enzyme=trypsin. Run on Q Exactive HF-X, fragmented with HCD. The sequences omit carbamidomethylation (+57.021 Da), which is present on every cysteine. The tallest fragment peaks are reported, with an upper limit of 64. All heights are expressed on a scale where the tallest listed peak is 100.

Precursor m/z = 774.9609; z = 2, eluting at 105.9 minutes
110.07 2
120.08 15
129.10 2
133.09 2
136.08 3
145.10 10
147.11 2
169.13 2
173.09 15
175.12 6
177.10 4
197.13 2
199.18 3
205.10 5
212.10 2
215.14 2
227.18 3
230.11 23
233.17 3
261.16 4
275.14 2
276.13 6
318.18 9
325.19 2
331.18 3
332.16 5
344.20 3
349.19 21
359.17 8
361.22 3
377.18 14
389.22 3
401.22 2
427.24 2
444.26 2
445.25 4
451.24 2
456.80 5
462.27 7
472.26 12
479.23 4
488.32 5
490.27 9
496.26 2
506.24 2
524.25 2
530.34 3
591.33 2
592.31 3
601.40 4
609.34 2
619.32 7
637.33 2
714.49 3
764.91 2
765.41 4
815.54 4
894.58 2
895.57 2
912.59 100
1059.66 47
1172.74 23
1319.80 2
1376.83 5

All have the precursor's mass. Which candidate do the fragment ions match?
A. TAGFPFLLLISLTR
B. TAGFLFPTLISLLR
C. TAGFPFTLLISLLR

Answer: B, TAGFLFPTLISLLR. b and y ions matched: 8 for A, 16 for B and 10 for C.

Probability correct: 0.99
Assignments: 120.08 = imm(F); 145.10 = a2; 173.09 = b2; 175.12 = y1; 177.10 = internal GF-28; 197.13 = internal TL-18; 199.18 = internal LI-28; 205.10 = internal GF; 212.10 = b3-18; 215.14 = internal TL; 227.18 = internal LI; 230.11 = b3; 233.17 = internal FL-28; 261.16 = internal FL; 276.13 = internal AGF; 318.18 = internal GFL; 349.19 = a4; 359.17 = b4-18; 377.18 = b4; 389.22 = internal AGFL; 456.80 = y8^2+; 462.27 = a5; 472.26 = b5-18; 488.32 = y4; 490.27 = b5; 601.40 = y5; 609.34 = a6; 619.32 = b6-18; 637.33 = b6; 714.49 = y6; 815.54 = y7; 894.58 = y8-18; 895.57 = y8-17; 912.59 = y8; 1059.66 = y9; 1172.74 = y10; 1319.80 = y11; 1376.83 = y12